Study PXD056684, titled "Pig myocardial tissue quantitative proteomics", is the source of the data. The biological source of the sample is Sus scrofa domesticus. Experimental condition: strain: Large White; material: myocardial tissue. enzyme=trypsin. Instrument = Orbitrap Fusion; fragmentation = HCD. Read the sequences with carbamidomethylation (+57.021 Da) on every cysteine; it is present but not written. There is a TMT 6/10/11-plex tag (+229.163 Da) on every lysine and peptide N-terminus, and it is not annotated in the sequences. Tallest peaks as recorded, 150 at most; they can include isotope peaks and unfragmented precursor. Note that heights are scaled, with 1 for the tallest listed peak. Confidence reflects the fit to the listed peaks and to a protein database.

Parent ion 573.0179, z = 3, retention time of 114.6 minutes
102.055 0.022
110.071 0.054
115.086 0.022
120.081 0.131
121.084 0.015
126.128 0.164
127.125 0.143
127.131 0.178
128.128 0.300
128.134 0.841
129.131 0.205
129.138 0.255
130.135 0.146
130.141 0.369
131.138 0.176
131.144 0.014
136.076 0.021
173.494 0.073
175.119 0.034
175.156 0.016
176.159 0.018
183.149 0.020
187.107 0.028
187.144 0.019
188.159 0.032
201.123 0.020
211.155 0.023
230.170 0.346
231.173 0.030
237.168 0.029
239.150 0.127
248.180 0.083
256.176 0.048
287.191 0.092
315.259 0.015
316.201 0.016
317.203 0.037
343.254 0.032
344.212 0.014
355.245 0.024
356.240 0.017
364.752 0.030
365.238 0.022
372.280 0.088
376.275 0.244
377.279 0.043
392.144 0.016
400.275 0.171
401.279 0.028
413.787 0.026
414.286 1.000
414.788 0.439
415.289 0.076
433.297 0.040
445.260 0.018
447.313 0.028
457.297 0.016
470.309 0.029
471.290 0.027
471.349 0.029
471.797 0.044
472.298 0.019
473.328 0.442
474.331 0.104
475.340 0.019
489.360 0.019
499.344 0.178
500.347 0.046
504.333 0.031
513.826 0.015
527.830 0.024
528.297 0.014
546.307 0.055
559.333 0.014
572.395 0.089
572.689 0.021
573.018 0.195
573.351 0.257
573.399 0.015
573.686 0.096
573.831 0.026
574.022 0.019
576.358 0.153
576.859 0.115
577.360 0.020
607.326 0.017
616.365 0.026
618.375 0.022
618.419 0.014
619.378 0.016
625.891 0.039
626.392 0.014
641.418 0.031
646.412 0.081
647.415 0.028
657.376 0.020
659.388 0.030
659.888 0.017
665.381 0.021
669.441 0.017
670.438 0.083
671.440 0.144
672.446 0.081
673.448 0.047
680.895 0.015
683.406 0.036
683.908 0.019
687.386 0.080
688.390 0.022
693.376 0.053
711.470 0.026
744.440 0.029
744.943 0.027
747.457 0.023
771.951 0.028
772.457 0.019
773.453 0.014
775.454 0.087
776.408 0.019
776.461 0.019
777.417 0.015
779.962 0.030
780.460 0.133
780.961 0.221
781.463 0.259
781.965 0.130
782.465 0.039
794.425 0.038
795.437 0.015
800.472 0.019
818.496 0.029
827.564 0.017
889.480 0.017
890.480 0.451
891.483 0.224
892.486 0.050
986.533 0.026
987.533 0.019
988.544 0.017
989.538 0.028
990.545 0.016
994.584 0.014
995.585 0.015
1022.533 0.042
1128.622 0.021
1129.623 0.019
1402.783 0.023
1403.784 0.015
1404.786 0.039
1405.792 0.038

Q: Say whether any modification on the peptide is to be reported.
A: None.

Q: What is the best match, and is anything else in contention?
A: GIVFEDVRVPK [confident]

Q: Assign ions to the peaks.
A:
- imm(E), 102.06
- imm(F), 120.08
- imm(F) 13C, 121.08
- tag reporter, 126.13
- tag reporter, 127.13
- tag reporter, 127.13
- tag reporter, 128.13
- tag reporter, 128.13
- tag reporter, 129.13
- tag reporter, 129.14
- tag reporter, 130.14
- tag reporter, 130.14
- tag reporter, 131.14
- tag reporter, 131.14
- intact tag, 230.17
- intact tag 13C, 231.17
- y2^2+, 237.17
- internal-VR, 256.18
- b1, 287.19
- internal-VRV, 355.25
- y4-17^2+, 356.24
- y4^2+, 364.75
- a2, 372.28
- y1, 376.28
- y1 13C, 377.28
- internal-FED, 392.14
- b2, 400.28
- b2 13C, 401.28
- y5^2+, 414.29
- y5^2+ 13C, 414.79
- y5^2+ 13C2, 415.29
- a3, 471.35
- y6^2+, 471.80
- y6^2+ 13C, 472.30
- y2, 473.33
- y2 13C, 474.33
- b3, 499.34
- b3 13C, 500.35
- precursor^3+, 573.02
- precursor^3+ 13C, 573.35
- precursor^3+ 13C2, 573.69
- precursor^3+ 13C3, 574.02
- a4, 618.42
- b4, 646.41
- b4 13C, 647.42
- y9^2+, 659.39
- y9^2+ 13C, 659.89
- y4-17, 711.47
- a5, 747.46
- b5, 775.45
- b5 13C, 776.46
- y5, 827.56
- b6, 890.48
- b6 13C, 891.48
- b6 13C2, 892.49
- b8-17, 1128.62
- b8-17 13C, 1129.62